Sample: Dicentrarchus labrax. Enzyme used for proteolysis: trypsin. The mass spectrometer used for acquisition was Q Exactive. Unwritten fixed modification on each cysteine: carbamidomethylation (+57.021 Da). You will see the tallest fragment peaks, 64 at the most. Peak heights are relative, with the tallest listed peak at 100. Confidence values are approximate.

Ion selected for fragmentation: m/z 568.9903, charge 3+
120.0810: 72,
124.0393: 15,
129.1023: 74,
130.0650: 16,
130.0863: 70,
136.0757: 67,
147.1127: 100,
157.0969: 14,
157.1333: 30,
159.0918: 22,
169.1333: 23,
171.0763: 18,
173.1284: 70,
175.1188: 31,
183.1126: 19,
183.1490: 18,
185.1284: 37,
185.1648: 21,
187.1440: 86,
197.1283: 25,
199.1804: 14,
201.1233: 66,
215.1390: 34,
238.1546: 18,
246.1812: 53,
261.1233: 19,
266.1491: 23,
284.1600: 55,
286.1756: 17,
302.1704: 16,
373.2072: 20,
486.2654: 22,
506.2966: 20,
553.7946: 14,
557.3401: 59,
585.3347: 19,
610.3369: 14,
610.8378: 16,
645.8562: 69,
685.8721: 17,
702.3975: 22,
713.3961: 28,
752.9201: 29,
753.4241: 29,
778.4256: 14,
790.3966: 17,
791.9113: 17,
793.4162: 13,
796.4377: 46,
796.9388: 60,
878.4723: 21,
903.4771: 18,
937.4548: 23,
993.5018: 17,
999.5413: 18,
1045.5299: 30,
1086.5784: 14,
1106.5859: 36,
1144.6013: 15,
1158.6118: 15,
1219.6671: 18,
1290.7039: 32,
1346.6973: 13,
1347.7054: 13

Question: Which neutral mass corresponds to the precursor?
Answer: 1703.949 Da, where the mass equals 3 times (m/z − 1.00728).

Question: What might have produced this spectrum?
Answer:
1. ISTIAILDRESPYVK (confidence 0.99)

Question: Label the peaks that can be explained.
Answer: 147.1127: y1, 246.1812: y2, 506.2966: y4, 878.4723: y7, 993.5018: y8, 1106.5859: y9, 553.7946: y9^2, 1219.6671: y10, 610.3369: y10^2, 1290.7039: y11, 645.8562: y11^2, 702.3975: y12^2, 752.9201: y13^2, 796.4377: y14^2, 201.1233: b2, 302.1704: b3, 129.1023: y1-H2O, 130.0863: y1-NH3, 183.1126: b2-H2O, 284.1600: b3-H2O, 173.1284: a2, 157.1333: IA-CO internal, 185.1284: IA internal, 187.1440: TI-CO internal, 197.1283: TI-H2O internal, 215.1390: TI internal, 261.1233: PY internal, 286.1756: TIA internal, 373.2072: STIA internal, 136.0757: immonium Y, 610.8378: y10^2 13C, 753.4241: y13^2 13C, 796.9388: y14^2 13C